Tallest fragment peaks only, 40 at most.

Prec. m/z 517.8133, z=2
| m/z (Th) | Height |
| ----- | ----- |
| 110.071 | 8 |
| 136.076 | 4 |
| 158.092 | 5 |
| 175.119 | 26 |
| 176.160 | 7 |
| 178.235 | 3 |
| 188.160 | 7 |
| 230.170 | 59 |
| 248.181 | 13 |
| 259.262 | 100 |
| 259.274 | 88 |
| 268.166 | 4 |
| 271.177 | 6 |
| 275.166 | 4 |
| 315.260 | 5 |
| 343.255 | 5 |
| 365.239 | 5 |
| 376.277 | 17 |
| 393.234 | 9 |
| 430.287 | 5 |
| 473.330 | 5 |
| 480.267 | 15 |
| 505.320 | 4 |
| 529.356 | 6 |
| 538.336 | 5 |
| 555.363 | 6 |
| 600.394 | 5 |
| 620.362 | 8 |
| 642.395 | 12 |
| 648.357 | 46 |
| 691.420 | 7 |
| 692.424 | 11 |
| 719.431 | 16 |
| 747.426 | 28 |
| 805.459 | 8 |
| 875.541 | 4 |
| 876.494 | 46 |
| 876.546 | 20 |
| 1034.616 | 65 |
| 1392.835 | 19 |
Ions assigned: y1 at 175.119 | y5 at 555.363 | y6 at 642.395 | b1 at 393.234 | b2 at 480.267 | b4 at 648.357 | b5 at 747.426 | y1-NH3 at 158.092 | y2-NH3 at 271.177 | y5-NH3 at 538.336 | a1 at 365.239 | a4 at 620.362 | a5 at 719.431 | precursor at 1034.616 | internal PAV at 268.166 | Y immonium at 136.076 | cleaved tag at 230.170
Peptide call: [TMT6plex]-YSPAVLR (secure, 99%)
PTMs: a TMT 6/10/11-plex tag on the N-terminus | Formula: C45[13C]4H80N11[15N]O12 | Calculated monoisotopic mass: 1033.6123 Da | Explained intensity: 45% | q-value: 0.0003 | Organism: Bacillus subtilis | Measured neutral mass: 1033.612 Da

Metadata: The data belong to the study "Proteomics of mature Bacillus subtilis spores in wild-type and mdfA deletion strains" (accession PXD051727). Organism of origin: Bacillus subtilis PY79. Sample conditions: strain: PY79; material: mature spores; extract: high pH reversed-phase peptide fraction; fraction: 5. Peptides were produced with trypsin as the protease. Instrument: Orbitrap Fusion.